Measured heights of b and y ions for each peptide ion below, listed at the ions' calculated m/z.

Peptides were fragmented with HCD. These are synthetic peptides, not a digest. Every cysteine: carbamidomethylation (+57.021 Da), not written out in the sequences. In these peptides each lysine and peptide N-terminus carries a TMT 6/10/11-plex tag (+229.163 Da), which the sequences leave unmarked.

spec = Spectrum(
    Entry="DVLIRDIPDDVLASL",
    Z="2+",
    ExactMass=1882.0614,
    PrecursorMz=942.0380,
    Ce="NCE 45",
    mz=[132.102, 219.134, 345.197, 444.266, 527.827, 557.350, 576.353, 633.866, 670.434, 691.380, 740.914, 826.535, 941.562, 1266.725, 1381.752],
    ab=[100, 140, 360, 280, 40, 480, 30, 360, 200, 1000, 40, 30, 110, 60, 180],
    ion=["y1", "y2", "b1", "b2", "b7++", "b3", "b8++", "b9++", "b4", "b10++", "b11++", "b5", "b6", "b9", "b10"]
)

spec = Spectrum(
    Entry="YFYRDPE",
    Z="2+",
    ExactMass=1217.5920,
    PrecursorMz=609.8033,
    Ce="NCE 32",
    mz=[245.113, 360.140, 393.234, 430.237, 487.750, 516.241, 536.277, 540.302, 679.305, 703.365, 826.373, 859.466],
    ab=[190, 30, 60, 100, 1000, 10, 20, 70, 20, 60, 60, 10],
    ion=["y2", "y3", "b1", "b4++", "b5++", "y4", "b6++", "b2", "y5", "b3", "y6", "b4"]
)

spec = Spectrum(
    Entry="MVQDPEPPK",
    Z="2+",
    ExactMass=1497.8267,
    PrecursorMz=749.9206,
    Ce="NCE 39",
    mz=[361.211, 376.276, 460.279, 473.328, 570.381, 588.338, 699.424, 703.365, 796.477, 800.417, 911.504, 929.460, 1039.562, 1138.631],
    ab=[570, 700, 290, 290, 1000, 150, 30, 640, 230, 20, 20, 120, 10, 10],
    ion=["b1", "y1", "b2", "y2", "y3", "b3", "y4", "b4", "y5", "b5", "y6", "b6", "y7", "y8"]
)

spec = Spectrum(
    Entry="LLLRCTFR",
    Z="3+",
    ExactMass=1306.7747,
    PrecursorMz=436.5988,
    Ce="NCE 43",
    mz=[175.119, 292.136, 322.187, 343.254, 363.265, 370.187, 423.235, 426.729, 443.281, 456.338, 483.271, 493.805, 569.422, 583.266],
    ab=[640, 10, 200, 1000, 150, 30, 190, 40, 40, 740, 90, 30, 130, 310],
    ion=["y1", "y4++", "y2", "b1", "b4++", "y5++", "y3", "y6++", "b5++", "b2", "y7++", "b6++", "b3", "y4"]
)

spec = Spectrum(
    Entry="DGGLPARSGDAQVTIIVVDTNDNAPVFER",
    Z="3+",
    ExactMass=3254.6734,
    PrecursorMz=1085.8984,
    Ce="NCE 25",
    mz=[578.301, 647.351, 777.907, 832.431, 834.449, 890.991, 940.526, 990.060, 1047.573, 1098.097, 1162.549, 1212.632, 1277.576, 1305.172, 1376.644, 1475.713],
    ab=[600, 200, 200, 200, 600, 1000, 800, 600, 800, 200, 400, 400, 400, 400, 400, 200],
    ion=["b10++", "y5", "b14++", "y7", "b15++", "b16++", "b17++", "b18++", "b19++", "b20++", "y10", "b22++", "y11", "b24++", "y12", "y13"]
)